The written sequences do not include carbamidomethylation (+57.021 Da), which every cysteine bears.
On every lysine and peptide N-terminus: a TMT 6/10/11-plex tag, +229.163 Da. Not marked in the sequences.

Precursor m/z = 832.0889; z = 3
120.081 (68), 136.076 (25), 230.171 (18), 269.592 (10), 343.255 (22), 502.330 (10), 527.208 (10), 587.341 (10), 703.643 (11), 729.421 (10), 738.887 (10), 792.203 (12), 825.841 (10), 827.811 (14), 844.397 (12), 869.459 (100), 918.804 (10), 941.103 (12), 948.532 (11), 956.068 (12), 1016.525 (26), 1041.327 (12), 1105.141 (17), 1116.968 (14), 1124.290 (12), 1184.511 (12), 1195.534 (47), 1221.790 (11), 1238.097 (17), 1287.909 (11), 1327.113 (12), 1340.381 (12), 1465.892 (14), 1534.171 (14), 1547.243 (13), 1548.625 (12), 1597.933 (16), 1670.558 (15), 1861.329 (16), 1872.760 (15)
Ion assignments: y(8) 844.397; y(11) +YST 1195.534; b(1) +I 343.255; b(6) 869.459; b(7) +F 1016.525; int(PNEAD) 527.208; immonium F 120.081; immonium Y 136.076; whole tag 230.171
Likeliest peptide: IPNEADFLAVYSTSAGYGSFR [highly likely, 90%]
PTMs: only the fixed ones
Theoretical neutral mass: 2493.2379 Da
Share of listed intensity explained: 46%
From protein: Caspase 3/7-2 (F2XEX0)
Observed mass: 2493.245 Da

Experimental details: The sample was prepared from Mytilus galloprovincialis. The peptides come from proteins digested with trypsin. Recorded on LTQ Orbitrap Elite.